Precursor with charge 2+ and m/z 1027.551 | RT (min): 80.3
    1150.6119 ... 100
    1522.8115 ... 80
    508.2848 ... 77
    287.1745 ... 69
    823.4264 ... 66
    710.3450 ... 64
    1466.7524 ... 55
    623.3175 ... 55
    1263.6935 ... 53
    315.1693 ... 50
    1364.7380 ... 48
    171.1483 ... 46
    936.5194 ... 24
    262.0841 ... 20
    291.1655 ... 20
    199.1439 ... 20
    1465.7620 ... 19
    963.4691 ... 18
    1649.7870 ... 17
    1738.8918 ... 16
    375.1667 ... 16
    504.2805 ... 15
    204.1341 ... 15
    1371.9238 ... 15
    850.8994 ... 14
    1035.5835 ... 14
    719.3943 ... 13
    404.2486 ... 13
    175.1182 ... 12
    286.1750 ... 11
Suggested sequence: VVEGFGTTIDVILSN[Deamidated]GYLR [highly likely]
PTMs: deamidation on N15 | Calculated mass: 2053.0732 Da | Bond coverage: 12 of 18 | Organism: Saccharomyces cerevisiae | Order not fixed by the main ion series: E3-F5, G6-T7, G16-L18
Identified fragments: 171.1483 [a2], 175.1182 [y1], 199.1439 [b2], 508.2848 [y4], 623.3175 [y5], 710.3450 [y6], 823.4264 [y7], 936.5194 [y8], 1035.5835 [y9], 1150.6119 [y10], 1263.6935 [y11], 1364.7380 [y12], 1522.8115 [y14]

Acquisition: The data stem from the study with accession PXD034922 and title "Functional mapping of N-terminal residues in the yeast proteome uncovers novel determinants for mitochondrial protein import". Organism(s): Saccharomyces cerevisiae. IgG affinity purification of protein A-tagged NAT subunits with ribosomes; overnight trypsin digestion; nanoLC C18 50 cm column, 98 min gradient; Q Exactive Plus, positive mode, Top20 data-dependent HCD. Recorded for this sample: strain: BY4741; material: cells; genotype: ARD1-protein A tagged; treatment: bait Ard1p (NatA); extract: IgG affinity purification of translating ribosomes (sel-TRAP). The protease here was trypsin. The technique used to fragment the peptides was HCD.